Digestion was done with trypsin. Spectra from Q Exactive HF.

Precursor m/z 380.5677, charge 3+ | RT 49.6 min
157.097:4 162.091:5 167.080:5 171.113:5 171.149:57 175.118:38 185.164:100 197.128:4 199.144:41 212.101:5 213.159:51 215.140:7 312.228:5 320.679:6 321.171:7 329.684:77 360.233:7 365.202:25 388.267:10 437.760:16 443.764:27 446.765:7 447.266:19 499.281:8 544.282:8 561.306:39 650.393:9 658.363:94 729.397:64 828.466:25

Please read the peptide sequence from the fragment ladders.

The 3+ precursor ion, m/z 380.5677, has neutral mass 1138.681 Da.

y series (read from the C-terminus; start 19.018, water plus a proton):
y1 175.118: +156.100 = R
y3 360.233: +185.115 = possibly G + K (order not shown)
y4 447.266: +87.033 = S
y5 561.306: +114.040 = N
y6 658.363: +97.057 = P
y7 729.397: +71.034 = A
y8 828.466: +99.069 = V
From the end of the y ladder to the whole peptide (MH+): 311.22 = residues left unassigned

b ladder as read from the N-terminus, with a proton (1.007) as the base:
b2 213.159: +212.152 = possibly L/I + V (order not shown)
b3 312.228: +99.069 = V

Together the steps give [212.152 Da]VVAPNS[185.115 Da]R, with each open stretch written as its mass.

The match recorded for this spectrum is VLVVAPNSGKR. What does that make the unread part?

212.152: VL, 212.152 by calculation
185.115: GK, 185.116 by calculation
Its calculated mass is 1138.682 Da, and the precursor gives 1138.681.

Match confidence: confident
Peak labels: 171.11 (internal VA); 171.15 (internal VV-CO); 175.12 (y1); 185.16 (a2); 199.14 (internal VV); 212.10 (internal PN); 213.16 (b2); 312.23 (b3); 320.68 (y6-H2O²⁺); 321.17 (y6-NH3²⁺); 329.68 (y6²⁺); 360.23 (y3); 365.20 (y7²⁺); 447.27 (y4); 544.28 (y5-NH3); 561.31 (y5); 658.36 (y6); 729.40 (y7); 828.47 (y8)